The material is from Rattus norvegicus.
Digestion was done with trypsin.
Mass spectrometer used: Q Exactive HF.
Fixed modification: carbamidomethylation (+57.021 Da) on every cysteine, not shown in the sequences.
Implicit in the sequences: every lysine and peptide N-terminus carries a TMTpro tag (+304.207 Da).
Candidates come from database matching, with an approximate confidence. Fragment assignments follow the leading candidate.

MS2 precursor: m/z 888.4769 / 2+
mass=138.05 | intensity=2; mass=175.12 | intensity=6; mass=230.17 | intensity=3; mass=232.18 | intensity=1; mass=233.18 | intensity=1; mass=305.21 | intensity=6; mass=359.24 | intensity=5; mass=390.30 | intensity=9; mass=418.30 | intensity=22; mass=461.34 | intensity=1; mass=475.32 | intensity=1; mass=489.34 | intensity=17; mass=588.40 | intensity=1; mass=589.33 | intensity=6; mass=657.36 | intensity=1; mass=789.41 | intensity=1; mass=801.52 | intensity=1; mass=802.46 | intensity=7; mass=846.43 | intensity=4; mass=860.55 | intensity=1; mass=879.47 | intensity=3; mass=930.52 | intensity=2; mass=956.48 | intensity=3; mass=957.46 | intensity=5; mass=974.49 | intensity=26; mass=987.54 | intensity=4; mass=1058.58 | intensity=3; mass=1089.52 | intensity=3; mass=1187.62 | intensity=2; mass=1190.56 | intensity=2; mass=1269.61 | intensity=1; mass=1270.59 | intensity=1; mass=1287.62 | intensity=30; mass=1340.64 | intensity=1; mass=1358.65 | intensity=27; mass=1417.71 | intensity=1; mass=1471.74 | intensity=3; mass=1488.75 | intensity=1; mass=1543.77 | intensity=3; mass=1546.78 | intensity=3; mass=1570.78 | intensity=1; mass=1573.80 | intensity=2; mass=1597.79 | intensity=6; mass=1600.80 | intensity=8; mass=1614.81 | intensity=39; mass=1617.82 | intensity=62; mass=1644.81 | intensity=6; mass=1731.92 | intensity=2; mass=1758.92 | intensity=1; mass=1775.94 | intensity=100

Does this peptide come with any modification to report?
Nope.

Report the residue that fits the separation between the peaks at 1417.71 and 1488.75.
Gap: 71.04 | Match: alanine (A) | Residue mass: 71.04

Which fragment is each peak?
y1+ +R: 175.12
y3+ +AL: 359.24
y5+ +TE: 589.33
y7+ +AE: 789.41
y8+ +G: 846.43
y9+ +Q: 974.49
y10+ +D: 1089.52
y11+ +T: 1190.56
y12+ +P: 1287.62
y13+ +A: 1358.65
b1+ +I: 418.30
b2+ +A: 489.34
b5+ +PTD: 802.46
b6+ +Q: 930.52
b7+ +G: 987.54
b8+ +A: 1058.58
b9+ +E: 1187.62
b11+ +TE: 1417.71
b12+ +A: 1488.75
y9-H2O+: 956.48
y9-NH3+: 957.46
y12-H2O+: 1269.61
y12-NH3+: 1270.59
y13-H2O+: 1340.64
a1+: 390.30
a2+: 461.34
prec-H2O++: 879.47
prec+: 1775.94
tag ion: 305.21

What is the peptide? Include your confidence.
IAPTDQGAETEALR, probability 99%

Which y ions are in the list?
y1, y3, y5, y7, y8, y9, y10, y11, y12 and y13.

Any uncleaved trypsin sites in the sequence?
Zero missed sites.

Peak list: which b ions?
b1, b2, b5, b6, b7, b8, b9, b11 and b12.

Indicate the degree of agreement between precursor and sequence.
The computed m/z is 888.4766; the error is therefore +0.4 ppm.